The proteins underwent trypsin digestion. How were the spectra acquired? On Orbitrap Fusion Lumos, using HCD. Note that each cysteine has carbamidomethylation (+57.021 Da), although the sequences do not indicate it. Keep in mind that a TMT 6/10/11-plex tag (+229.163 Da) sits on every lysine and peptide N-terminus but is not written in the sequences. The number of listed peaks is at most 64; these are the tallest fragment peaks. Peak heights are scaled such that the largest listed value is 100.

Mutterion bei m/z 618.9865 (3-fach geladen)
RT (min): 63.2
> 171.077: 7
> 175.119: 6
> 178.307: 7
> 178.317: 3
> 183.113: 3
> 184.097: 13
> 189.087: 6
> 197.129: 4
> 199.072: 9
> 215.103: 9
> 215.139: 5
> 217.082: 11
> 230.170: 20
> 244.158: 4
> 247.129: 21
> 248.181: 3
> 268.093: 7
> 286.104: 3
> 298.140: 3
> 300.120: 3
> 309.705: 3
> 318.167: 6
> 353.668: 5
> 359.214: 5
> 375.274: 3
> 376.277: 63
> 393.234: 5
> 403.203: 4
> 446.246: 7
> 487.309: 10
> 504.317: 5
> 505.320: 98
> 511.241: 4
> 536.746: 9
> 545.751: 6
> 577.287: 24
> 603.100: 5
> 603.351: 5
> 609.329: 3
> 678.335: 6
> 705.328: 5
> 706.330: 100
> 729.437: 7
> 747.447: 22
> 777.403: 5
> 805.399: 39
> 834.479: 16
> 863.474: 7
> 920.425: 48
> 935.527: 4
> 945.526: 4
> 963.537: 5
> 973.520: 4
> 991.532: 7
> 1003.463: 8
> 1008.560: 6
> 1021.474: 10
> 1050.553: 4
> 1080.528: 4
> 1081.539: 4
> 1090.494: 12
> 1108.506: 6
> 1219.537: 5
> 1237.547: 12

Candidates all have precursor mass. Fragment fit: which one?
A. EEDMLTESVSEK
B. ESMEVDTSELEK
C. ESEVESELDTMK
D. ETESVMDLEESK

Answer: B, ESMEVDTSELEK.

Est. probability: 0.99
Peaks accounted for: 376.277 (y1 +K); 505.320 (y2 +E); 309.705 (y3^2+ +L); 747.447 (y4 +E); 834.479 (y5 +S); 935.527 (y6 +T); 1050.553 (y7 +D); 359.214 (b1 +E); 446.246 (b2 +S); 577.287 (b3 +M); 706.330 (b4 +E); 805.399 (b5 +V); 920.425 (b6 +D); 1021.474 (b7 +T); 1108.506 (b8 +S); 1237.547 (b9 +E); 487.309 (y2-18); 244.158 (y2-18^2+); 729.437 (y4-18); 1003.463 (b7-18); 1090.494 (b8-18); 1219.537 (b9-18); 678.335 (a4); 777.403 (a5); 171.077 (internal TS-18); 189.087 (internal TS); 199.072 (internal DT-18); 215.103 (internal VD); 217.082 (internal DT); 230.170 (whole tag)